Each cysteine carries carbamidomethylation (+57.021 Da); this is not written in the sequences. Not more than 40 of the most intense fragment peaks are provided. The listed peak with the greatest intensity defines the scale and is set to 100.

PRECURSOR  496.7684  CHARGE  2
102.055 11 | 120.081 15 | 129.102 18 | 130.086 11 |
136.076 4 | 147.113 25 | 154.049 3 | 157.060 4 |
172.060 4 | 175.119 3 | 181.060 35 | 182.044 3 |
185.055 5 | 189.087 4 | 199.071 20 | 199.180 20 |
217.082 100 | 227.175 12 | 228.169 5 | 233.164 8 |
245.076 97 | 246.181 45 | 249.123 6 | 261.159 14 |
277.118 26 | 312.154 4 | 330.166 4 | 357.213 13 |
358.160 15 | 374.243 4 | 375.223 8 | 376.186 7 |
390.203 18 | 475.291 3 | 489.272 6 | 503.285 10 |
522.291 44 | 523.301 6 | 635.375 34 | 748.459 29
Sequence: DELIFEVK
Confidence in the match: 99%
Formula: C46H73N9O15 | Monoisotopic mass: 991.5226 Da | Precursor mass error: -0.4 ppm | Matched intensity: 86% | Backbone bonds with an ion: 6 of 7 | Protein match: Complement C5 isoform X1 (c5, A0A1S3PRG9) | Location: 590-597 | Species: Salmo salar
Labelled peaks: a2 (217.082); b2 (245.076); y2 (246.181); y4 (522.291); y5 (635.375); y6 (748.459); internal FE (277.118); y1 (147.113); internal LI-CO (199.180); internal IFE (390.203); y1-H2O (129.102); Imm-F (120.081); b3 (358.160); internal IF (261.159); y3-H2O (357.213); internal LI (227.175); y1-NH3 (130.086); Imm-E (102.055); internal ELIF (503.285); internal IF-CO (233.164); y3 (375.223); internal FEV (376.186); internal IFEV (489.272); internal FE-CO (249.123); y2-H2O (228.169); internal LIF (374.243); a3 (330.166)

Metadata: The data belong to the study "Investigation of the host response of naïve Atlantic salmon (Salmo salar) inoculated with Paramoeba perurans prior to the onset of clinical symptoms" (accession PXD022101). organism=Salmo salar. Experimental condition: material: blood serum. Protein digestion was performed with trypsin. Acquisition details: instrument Q Exactive, fragmentation HCD.